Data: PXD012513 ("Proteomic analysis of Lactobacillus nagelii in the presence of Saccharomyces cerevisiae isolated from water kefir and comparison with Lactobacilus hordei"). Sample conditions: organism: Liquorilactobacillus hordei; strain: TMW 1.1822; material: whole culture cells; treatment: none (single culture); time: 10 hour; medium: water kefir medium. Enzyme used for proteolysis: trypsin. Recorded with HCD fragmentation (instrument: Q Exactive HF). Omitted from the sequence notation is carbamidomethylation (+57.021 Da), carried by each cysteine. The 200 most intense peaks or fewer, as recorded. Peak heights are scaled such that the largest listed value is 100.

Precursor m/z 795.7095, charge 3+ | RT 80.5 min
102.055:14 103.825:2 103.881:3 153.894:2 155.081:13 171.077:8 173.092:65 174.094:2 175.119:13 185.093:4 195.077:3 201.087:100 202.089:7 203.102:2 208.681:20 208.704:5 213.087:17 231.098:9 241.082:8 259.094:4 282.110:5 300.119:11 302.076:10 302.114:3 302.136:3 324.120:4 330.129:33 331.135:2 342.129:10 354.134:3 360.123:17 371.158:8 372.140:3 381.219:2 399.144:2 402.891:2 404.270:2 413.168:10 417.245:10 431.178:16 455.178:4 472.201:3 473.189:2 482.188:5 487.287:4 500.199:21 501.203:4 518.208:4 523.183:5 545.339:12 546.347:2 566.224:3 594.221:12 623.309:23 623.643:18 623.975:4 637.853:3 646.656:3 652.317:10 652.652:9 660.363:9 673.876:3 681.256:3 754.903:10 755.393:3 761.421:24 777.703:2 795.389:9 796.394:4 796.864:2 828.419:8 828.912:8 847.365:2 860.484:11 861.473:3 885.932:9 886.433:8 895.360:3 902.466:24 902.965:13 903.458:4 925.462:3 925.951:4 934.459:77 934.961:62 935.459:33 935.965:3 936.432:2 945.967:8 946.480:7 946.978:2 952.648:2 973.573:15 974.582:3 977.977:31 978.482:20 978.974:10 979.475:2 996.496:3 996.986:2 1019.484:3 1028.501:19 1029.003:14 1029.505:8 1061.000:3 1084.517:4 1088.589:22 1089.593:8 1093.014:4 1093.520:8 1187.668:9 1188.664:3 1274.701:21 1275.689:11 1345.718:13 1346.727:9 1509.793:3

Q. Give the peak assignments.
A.
| m/z | ion |
|---|---|
| 102.06 | E immonium |
| 173.09 | a2+ |
| 174.09 | a2+ M+1 |
| 175.12 | y1+ |
| 185.09 | SP internal |
| 201.09 | b2+ |
| 202.09 | b2+ M+1 |
| 203.10 | ET-CO internal |
| 213.09 | PD internal |
| 231.10 | ET internal |
| 241.08 | EE-H2O internal |
| 259.09 | EE internal |
| 282.11 | SPD-H2O internal |
| 300.12 | SPD internal |
| 302.14 | a3+ |
| 330.13 | b3+ |
| 331.14 | b3+ M+1 |
| 360.12 | PDM[Oxidation] internal |
| 413.17 | b4-H2O+ |
| 417.25 | y3+ |
| 431.18 | b4+ |
| 487.29 | y8++ |
| 500.20 | b5-H2O+ |
| 501.20 | b5-H2O+ M+1 |
| 518.21 | b5+ |
| 523.18 | PDM[Oxidation]Y internal |
| 545.34 | y4+ |
| 546.35 | y4+ M+1 |
| 594.22 | PDM[Oxidation]YA internal |
| 637.85 | y11++ |
| 660.36 | y5+ |
| 681.26 | PDM[Oxidation]YAS internal |
| 754.90 | y13++ |
| 761.42 | y6+ |
| 828.42 | y14++ |
| 860.48 | y7+ |
| 885.93 | y15++ |
| 886.43 | y15++ M+1 |
| 902.47 | y16-CH4SO++ |
| 902.97 | y16-CH4SO++ M+1 |
| 925.46 | y16-H2O++ |
| 925.95 | y16-NH3++ |
| 934.46 | y16++ |
| 934.96 | y16++ M+1 |
| 935.46 | y16++ M+2 |
| 935.97 | y16++ M+3 |
| 973.57 | y8+ |
| 974.58 | y8+ M+1 |
| 977.98 | y17++ |
| 978.48 | y17++ M+1 |
| 996.50 | y18-CH4SO++ |
| 1019.48 | y18-H2O++ |
| 1028.50 | y18++ |
| 1029.00 | y18++ M+1 |
| 1029.51 | y18++ M+2 |
| 1084.52 | y19-NH3++ |
| 1088.59 | y9+ |
| 1089.59 | y9+ M+1 |
| 1093.01 | y19++ |
| 1093.52 | y19++ M+1 |
| 1187.67 | y10+ |
| 1188.66 | y10+ M+1 |
| 1274.70 | y11+ |
| 1345.72 | y12+ |
| 1346.73 | y12+ M+1 |

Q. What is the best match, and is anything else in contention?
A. AEETSPDM[Oxidation]YASVDLVTDKLER
Conf.: high
Next best: none found

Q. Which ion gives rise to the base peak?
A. The ion observed at m/z 201.087 is b2+. It represents the first 2 residues (AE), charge 1+.

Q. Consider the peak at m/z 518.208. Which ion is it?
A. m/z 518.208 is labelled b5+, which refers to the first 5 residues (AEETS), charge 1+.

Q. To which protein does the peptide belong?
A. Ribosome hibernation promoting factor (hpf, A0A3Q8C8Y2, Liquorilactobacillus hordei), residues 67 to 87.